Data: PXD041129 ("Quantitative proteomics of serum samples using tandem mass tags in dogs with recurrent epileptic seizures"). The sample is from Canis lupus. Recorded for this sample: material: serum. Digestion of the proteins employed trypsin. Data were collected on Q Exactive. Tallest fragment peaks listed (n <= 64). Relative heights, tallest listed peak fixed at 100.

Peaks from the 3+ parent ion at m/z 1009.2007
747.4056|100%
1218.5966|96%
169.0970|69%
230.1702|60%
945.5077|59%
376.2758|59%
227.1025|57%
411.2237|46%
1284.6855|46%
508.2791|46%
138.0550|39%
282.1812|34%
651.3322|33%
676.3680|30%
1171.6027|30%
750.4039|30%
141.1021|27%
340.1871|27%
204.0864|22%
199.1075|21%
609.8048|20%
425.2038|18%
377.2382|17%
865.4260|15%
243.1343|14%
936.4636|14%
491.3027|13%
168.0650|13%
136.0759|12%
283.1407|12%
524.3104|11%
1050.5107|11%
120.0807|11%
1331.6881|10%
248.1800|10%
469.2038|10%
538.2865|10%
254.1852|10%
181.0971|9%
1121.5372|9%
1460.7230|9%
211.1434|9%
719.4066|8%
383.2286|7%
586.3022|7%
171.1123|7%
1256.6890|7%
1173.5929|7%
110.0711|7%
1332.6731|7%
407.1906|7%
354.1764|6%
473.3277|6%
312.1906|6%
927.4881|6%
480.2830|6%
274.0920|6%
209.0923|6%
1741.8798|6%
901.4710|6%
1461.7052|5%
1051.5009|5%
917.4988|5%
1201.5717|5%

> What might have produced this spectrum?
* (tmt)-FMPAAPTPELPAIELPANADVC(cam)DK(tmt) (99%)

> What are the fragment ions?
ion	m/z
y1	376.2758
y2	491.3027
y3	651.3322
y4	750.4039
y5	865.4260
y6	936.4636
y7	1050.5107
y8	1121.5372
y9	1218.5966
y9²⁺	609.8048
y10	1331.6881
y11	1460.7230
b1	377.2382
b2	508.2791
b4	676.3680
b5	747.4056
b7	945.5077
b9	1171.6027
b10	1284.6855
y9-NH3	1201.5717
b7-H2O	927.4881
a2	480.2830
a5	719.4066
a10	1256.6890
int. PA-CO	141.1021
int. PA	169.0970
int. PT-CO	171.1123
int. PT-H2O	181.0971
int. PT	199.1075
int. PE-H2O	209.0923
int. LP	211.1434
int. PE	227.1025
int. EL	243.1343
int. LPA	282.1812
int. PAN	283.1407
int. PEL	340.1871
int. PANA	354.1764
int. ELPA	411.2237
int. PTPE	425.2038
int. PANAD	469.2038
int. PAIEL	524.3104
int. PTPEL	538.2865
F immonium	120.0807
whole tag	230.1702

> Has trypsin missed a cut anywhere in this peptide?
No site was missed.

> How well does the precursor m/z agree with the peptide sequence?
The computed m/z is 1009.1975; the error is therefore +3.2 ppm.

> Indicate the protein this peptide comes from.
Vitamin D-binding protein (GC, A0A8P0TJY2), residues 331 to 354.

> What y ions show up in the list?
y1, y2, y3, y4, y5, y6, y7, y8, y9, y10 and y11.